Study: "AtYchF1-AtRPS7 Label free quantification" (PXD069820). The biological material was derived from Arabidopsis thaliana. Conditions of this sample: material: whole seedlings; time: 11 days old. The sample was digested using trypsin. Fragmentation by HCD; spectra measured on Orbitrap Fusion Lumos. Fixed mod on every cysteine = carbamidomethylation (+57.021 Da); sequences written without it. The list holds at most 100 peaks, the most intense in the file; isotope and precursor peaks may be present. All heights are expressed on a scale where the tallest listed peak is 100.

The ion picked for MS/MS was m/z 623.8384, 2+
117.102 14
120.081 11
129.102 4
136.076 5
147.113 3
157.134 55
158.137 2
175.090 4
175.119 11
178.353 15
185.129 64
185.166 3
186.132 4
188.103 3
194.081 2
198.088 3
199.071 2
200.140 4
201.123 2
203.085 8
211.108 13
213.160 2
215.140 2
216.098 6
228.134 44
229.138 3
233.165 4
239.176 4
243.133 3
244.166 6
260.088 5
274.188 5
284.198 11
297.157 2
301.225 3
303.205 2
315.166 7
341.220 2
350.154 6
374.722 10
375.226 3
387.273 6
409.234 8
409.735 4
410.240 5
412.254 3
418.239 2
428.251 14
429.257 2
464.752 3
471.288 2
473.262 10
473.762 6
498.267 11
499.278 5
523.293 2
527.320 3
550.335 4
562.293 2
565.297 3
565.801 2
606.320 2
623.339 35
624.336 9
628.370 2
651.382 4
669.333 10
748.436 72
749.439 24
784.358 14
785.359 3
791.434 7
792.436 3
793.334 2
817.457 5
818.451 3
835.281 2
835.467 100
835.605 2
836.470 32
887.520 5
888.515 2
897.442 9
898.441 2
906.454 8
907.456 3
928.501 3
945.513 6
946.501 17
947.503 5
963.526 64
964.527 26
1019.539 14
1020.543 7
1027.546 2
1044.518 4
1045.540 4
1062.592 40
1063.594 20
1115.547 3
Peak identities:
147.113: y1 +K
244.166: y2 +P
428.251: y4 +PS
527.320: y5 +V
628.370: y6 +T
791.434: y7 +Y
906.454: y8 +D
1019.539: y9 +L
228.134: b2 +VQ
341.220: b3 +L
129.102: y1-H2O
410.240: y4-H2O
565.297: y10-H2O++
211.108: b2-NH3
200.140: a2
136.076: immonium Y
229.138: b2 isotope
429.257: y4 isotope
565.801: y10-H2O++ isotope
792.436: y7 isotope
907.456: y8 isotope
1020.543: y9 isotope
Ranking:
#1 VQLDYTVPSPK	90%
Modifications: none
Chemical formula: C57H91N13O18
Share of listed intensity explained: 15%
Further peaks fit a co-eluting peptide: AIVQSPTYIVR (2+), giving y1 175.119, b2 185.129, y2 274.188, b3 284.198, y3 387.273, b4 412.254, y4 550.335, y5 651.382, y6 748.436, y7 835.467, y8 963.526, y9 1062.592